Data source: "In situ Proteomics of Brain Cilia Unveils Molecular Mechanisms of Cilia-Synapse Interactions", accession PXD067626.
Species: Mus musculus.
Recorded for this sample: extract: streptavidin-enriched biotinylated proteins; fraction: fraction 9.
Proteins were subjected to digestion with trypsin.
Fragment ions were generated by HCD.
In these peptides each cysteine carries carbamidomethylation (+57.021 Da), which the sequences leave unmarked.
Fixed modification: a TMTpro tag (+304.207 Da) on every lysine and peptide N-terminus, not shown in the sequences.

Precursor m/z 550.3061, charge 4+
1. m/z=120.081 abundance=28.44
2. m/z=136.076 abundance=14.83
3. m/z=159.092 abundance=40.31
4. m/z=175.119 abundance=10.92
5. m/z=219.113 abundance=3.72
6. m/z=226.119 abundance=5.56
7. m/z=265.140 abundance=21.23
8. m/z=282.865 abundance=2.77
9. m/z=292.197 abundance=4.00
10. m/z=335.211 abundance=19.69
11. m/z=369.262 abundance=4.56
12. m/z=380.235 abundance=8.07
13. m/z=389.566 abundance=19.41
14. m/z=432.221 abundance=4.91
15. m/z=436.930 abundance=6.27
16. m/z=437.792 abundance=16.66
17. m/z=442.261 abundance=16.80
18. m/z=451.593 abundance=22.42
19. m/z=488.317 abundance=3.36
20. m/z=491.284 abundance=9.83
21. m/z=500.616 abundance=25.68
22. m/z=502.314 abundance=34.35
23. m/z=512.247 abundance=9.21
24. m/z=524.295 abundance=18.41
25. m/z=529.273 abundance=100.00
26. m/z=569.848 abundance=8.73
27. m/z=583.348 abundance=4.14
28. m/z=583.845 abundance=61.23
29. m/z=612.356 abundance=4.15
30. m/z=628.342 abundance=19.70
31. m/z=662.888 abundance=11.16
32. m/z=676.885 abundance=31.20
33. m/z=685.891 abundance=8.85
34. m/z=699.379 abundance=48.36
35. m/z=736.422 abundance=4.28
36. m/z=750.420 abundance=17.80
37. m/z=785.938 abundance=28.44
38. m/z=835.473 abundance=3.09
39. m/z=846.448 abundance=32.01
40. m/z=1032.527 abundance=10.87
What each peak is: y(1) +R (175.12); y(3) +QE (432.22); y(4) +P (529.27); y(4)++ (265.14); y(5) +V (628.34); y(6) +A (699.38); y(7) +F (846.45); y(8) +W (1032.53); b(1)++ +K (369.26); b(2)++ +H (437.79); b(2)+++ (292.20); b(3)++ +E (502.31); b(3)+++ (335.21); b(4)++ +Y (583.85); b(4)+++ (389.57); b(5)++ +W (676.89); b(5)+++ (451.59); b(6)++ +F (750.42); b(6)+++ (500.62); b(7)++ +A (785.94); b(7)+++ (524.30); b(8)++ +V (835.47); y(4)-NH3 (512.25); internal FA (219.11); internal PQ (226.12); imm. F (120.08); imm. Y (136.08); imm. W (159.09)
Best match: KHEYWFAVPQER
ID confidence: high
Modifications: only the fixed ones | Molecular formula: C91[13C]14H154N22[15N]4O25 | Monoisotopic mass: 2197.1930 Da | Share of listed intensity explained: 88% | Backbone bonds with an ion: 10 of 11 | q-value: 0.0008 | From protein: Oxidation resistance protein 1 (Oxr1, Q4KMM3) | Position in protein: 580-591 | Species: Mus musculus | Order not fixed by the main ion series: Q10-E11